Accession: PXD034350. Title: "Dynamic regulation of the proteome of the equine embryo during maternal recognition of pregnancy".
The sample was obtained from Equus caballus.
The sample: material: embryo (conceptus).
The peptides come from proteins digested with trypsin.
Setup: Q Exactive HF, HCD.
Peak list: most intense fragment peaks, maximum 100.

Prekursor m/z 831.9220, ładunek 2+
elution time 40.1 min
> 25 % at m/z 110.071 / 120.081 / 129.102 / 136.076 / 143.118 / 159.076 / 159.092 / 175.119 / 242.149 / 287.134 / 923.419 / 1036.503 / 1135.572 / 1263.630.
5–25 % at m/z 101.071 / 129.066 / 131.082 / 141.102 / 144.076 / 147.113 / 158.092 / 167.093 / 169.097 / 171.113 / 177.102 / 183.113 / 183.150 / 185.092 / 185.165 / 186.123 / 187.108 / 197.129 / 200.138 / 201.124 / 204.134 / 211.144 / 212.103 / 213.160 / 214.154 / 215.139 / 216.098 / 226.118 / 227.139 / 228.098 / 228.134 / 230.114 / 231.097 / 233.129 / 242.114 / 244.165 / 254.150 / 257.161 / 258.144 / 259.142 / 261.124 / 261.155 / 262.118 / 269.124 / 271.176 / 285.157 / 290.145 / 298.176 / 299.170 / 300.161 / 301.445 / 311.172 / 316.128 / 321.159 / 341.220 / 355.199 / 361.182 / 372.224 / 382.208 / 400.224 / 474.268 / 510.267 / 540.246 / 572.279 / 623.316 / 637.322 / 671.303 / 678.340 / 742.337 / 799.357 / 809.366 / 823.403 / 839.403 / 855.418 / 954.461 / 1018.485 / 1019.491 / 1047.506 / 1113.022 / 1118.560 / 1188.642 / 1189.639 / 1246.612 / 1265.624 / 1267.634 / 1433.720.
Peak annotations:
- y1, 175.119
- y2, 290.145
- y3, 361.182
- y4, 474.268
- y7, 923.419
- y8, 1036.503
- y9, 1135.572
- y10, 1263.630
- b2, 159.076
- b3, 230.114
- b4, 287.134
- y1-NH3, 158.092
- y8-H2O, 1018.485
- y10-NH3, 1246.612
- y10-H2O++, 623.316
- b3-H2O, 212.103
- b4-H2O, 269.124
- b5-H2O, 382.208
- b6-H2O, 510.267
- a2, 131.082
- internal AG, 129.066
- internal GL-CO, 143.118
- internal GL, 171.113
- internal VL-CO, 185.165
- internal QV-CO, 200.138
- internal VL, 213.160
- internal LQ-CO, 214.154
- internal QV, 228.134
- internal LQ, 242.149
- internal GLQ, 299.170
- internal LQV, 341.220
- immonium Q, 101.071
- immonium Y, 136.076
- y8-H2O isotope, 1019.491
Suggested sequence: SAAGLQVLND[+57.0215]YLADR (75%); or something unlisted (25%)
Neutral mass: 1661.829 Da